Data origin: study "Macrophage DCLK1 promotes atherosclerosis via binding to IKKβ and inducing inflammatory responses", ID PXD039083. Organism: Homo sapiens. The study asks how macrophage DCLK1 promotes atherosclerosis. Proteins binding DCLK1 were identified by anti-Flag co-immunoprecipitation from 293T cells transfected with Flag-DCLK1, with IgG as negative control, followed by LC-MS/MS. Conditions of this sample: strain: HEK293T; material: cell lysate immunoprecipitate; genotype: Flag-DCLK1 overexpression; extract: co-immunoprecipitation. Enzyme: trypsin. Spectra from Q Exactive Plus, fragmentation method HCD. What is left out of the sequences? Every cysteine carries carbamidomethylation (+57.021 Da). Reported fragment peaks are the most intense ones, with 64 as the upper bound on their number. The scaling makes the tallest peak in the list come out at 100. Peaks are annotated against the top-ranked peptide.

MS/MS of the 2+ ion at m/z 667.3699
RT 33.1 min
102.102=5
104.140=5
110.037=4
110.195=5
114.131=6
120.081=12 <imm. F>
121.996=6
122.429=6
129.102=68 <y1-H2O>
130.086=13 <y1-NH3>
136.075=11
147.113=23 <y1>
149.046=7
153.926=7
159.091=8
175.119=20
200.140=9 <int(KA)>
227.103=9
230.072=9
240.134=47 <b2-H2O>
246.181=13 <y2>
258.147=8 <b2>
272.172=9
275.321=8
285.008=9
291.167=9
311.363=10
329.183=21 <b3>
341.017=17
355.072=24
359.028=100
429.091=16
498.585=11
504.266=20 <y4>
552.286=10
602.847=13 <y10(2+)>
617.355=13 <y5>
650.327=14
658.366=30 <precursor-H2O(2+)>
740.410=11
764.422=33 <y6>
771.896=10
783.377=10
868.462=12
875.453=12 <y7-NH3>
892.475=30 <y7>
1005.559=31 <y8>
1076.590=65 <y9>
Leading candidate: EKALQFLEEVK
Estimated confidence: near certain
Formula: C61H100N14O19; Precursor error: -2.7 ppm; Matched intensity: 54%; From protein: T-complex protein 1 subunit zeta (CCT6A, P40227); Protein positions: 128-138; Taxon: Homo sapiens; Measured neutral mass: 1332.725 Da; Order not shown by the fragments: none